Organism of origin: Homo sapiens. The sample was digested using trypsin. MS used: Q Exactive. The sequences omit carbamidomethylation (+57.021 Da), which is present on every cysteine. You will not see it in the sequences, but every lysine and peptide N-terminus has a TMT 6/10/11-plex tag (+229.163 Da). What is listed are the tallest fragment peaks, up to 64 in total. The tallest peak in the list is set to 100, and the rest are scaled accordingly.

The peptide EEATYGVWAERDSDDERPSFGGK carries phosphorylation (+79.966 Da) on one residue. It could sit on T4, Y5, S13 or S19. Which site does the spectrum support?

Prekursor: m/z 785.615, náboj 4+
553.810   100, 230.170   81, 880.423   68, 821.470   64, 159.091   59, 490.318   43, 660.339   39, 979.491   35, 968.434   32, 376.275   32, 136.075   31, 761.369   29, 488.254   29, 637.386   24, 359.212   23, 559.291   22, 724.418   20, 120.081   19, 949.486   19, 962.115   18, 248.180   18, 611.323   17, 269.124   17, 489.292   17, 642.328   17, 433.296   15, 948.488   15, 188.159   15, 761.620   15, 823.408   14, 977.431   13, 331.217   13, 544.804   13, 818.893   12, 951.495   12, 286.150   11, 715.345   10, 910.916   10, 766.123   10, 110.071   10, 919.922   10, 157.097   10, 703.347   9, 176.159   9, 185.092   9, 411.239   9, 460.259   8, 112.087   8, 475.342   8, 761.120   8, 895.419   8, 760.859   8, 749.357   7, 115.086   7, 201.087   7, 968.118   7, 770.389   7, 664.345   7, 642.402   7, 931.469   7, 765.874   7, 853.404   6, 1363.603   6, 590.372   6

Putting the modification on S13 matches y8++ at 553.810, y5 at 724.418 and y6 at 821.470; putting it on S19 does not. A modification at S13 accounts for b5 at 823.408, b6 at 880.423 and b7 at 979.491, whereas one at Y5 does not. The modification must be on S13, not on T4, to fit b4 at 660.339, b6 at 880.423 and b7 at 979.491. The modification is assigned to S13: EEATYGVWAERDS(+79.97)DDERPSFGGK.

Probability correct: 99%
Annotation:
mz,ion
376.275,y1
433.296,y2
490.318,y3
637.386,y4
724.418,y5
821.470,y6
411.239,y6++
489.292,y7++
553.810,y8++
611.323,y9++
359.212,b1
488.254,b2
559.291,b3
660.339,b4
823.408,b5
880.423,b6
979.491,b7
818.893,b12++
544.804,y8-H2O++
703.347,y11-H3PO4++
760.859,y12-H3PO4++
642.328,b4-H2O
853.404,b13-H3PO4++
910.916,b14-H3PO4++
968.434,b15-H3PO4++
331.217,a1
460.259,a2
951.495,a7
761.120,parent-H3PO4++++
157.097,int GV
185.092,int PS
201.087,int EA
286.150,int ER
112.087,immonium R-NH3
120.081,immonium F
136.075,immonium Y
159.091,immonium W
230.170,tag ion